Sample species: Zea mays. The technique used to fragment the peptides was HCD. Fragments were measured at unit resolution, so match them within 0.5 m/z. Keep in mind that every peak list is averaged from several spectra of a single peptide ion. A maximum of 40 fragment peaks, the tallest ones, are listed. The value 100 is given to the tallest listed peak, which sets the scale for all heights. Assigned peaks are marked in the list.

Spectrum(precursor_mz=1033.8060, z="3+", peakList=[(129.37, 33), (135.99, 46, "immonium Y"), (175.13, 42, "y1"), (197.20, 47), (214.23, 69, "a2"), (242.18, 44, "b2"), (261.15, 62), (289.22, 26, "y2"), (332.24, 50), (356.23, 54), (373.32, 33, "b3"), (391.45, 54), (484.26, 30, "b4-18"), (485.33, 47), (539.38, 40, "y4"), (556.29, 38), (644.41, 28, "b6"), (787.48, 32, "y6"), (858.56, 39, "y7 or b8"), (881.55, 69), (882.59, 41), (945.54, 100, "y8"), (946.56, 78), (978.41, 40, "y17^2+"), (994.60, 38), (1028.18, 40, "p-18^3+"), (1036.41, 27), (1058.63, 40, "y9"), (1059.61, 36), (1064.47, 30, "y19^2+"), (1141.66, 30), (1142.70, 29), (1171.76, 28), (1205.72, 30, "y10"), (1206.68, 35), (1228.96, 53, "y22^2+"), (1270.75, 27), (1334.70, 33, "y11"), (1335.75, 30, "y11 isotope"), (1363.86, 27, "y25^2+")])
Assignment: QLMEAADVDGN[Deamidated]GTIDYAEFISATM[Oxidation]HLNR - very high
Modified residues: deamidation on N11 and oxidation on M24
Chemical formula: C131H203N35O48S2
Calculated monoisotopic mass: 3098.3961 Da
Matched intensity: 51%
Cleavages seen: 13 of 27
Order taken from the database: Q1-L2, E4-A6, D7-D9, G10-N11, G12-A17, S21-A22, T23-M24, H25-L26